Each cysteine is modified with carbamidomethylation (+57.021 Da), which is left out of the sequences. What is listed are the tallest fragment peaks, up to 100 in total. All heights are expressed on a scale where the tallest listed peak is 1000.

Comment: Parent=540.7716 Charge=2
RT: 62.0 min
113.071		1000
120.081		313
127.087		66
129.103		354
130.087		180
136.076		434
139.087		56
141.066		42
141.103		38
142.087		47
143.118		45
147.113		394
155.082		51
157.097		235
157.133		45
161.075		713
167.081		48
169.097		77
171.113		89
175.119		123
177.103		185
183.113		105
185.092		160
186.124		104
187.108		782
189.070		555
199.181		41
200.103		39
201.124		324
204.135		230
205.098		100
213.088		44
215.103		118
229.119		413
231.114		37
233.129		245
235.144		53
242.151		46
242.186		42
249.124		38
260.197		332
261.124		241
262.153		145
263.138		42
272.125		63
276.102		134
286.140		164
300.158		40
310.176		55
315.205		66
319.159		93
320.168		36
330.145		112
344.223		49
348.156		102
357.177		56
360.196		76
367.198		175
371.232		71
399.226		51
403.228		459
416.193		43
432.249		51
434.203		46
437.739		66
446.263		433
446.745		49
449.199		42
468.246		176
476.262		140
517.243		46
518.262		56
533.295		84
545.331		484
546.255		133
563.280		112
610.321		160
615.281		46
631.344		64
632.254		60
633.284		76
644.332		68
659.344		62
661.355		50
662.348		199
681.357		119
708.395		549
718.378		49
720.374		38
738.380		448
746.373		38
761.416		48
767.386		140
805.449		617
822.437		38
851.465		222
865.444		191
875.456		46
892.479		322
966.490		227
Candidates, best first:
* GMSPYVGELK (0.99)
PTMs: none; Elemental formula: C48H77N11O15S; Calculated monoisotopic mass: 1079.5321 Da; Precursor mass error: -3.2 ppm; Share of listed intensity explained: 43%; Bonds covered: 7 of 9; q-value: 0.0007; Protein match: MICOS complex subunit MIC13 (A0A8R2QXZ4)
Identified fragments: 161.075 (a2) | 805.449 (y7) | 189.070 (b2) | 708.395 (y6) | 545.331 (y5) | 403.228 (y7++) | 136.076 (imm(Y)) | 446.263 (y4) | 147.113 (y1) | 129.103 (y1-H2O) | 260.197 (y2) | 892.479 (y8) | 130.087 (y1-NH3) | 286.140 (internal VGE) | 276.102 (b3) | 546.255 (internal PYVGE) | 330.145 (internal SPY-H2O) | 348.156 (internal SPY) | 360.196 (internal PYV) | 371.232 (y3-H2O) | 437.739 (y8-H2O++) | 659.344 (internal PYVGEL) | 399.226 (internal VGEL) | 446.745 (y8++) | 875.456 (y8-NH3) | 242.186 (y2-H2O) | 300.158 (internal GEL)
Likely co-fragmented peptide: DVGFQTIDGK (2+), giving 204.135 (y2) | 215.103 (b2) | 272.125 (b3) | 432.249 (y4) | 533.295 (y5) | 661.355 (y6) | 865.444 (y8)

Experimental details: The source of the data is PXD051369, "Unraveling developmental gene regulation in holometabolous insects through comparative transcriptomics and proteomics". Sample origin: Bombyx mori. Recorded for this sample: material: whole animal; time: pupa, day 3 post-pupation; stage: pupa. Cleavage enzyme: trypsin. Fragmentation was carried out by HCD, with Orbitrap Exploris 480 as the instrument.